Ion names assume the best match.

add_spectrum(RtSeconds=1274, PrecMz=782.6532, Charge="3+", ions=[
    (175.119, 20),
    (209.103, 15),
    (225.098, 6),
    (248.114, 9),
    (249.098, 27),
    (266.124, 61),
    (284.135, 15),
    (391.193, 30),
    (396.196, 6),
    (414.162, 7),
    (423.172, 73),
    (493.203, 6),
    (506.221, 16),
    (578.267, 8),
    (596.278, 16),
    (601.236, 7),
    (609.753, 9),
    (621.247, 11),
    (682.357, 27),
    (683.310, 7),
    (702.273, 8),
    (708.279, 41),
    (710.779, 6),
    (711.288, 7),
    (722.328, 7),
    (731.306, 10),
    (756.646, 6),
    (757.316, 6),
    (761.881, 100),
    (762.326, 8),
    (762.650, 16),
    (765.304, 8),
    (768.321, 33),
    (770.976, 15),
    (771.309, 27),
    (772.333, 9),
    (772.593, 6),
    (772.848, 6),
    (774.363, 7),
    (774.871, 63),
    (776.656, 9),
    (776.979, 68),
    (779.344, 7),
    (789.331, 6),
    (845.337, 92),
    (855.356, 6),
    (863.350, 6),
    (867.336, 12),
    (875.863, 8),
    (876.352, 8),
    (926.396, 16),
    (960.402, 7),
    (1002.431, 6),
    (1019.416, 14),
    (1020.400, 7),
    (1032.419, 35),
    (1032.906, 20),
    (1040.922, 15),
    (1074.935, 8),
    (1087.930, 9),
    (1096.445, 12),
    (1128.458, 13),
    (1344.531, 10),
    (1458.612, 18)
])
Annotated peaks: y1 = 175.12, y3 = 391.19, y4 = 506.22, y5 = 621.25, y6 = 708.28, y7 = 845.34, y7^2 = 423.17, y8 = 1002.43, y10^2 = 609.75, y12^2 = 710.78, y19^2 = 1040.92, b2 = 266.12, b6 = 596.28, b7 = 683.31, b9 = 926.40, b11 = 1128.46, b13 = 1344.53, b16^2 = 863.35, y8-17^2 = 493.20, y10-17^2 = 601.24, y12-17^2 = 702.27, b2-18 = 248.11, b2-17 = 249.10, b6-18 = 578.27, prec-18^3 = 776.66, prec-17^3 = 776.98, internal HS = 225.10, y12^2 13C = 711.29
Proposed peptide: HQGSSVSQDSDSER(+0.98)HSDDSER
Confidence: 90%
Modifications: citrullination on R14; Formula: C88H136N32O44; Calculated monoisotopic mass: 2344.9388 Da; Mass error: -0.4 ppm; Backbone bonds with an ion: 12 of 20; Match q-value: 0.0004; Protein match: Filaggrin (FLG, P20930); Residues: 1265-1285; Organism: Homo sapiens; Residues the ladder does not order: H1-Q2, G3-V6, Q8-D9, S10-D11, S12-E13, S19-E20

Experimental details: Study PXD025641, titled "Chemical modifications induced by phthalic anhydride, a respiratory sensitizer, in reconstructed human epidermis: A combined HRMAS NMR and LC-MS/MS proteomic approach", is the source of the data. Sampled organism(s): Homo sapiens. Experimental condition: material: reconstructed human epidermis. Proteins were digested with trypsin. The data come from Q Exactive HF.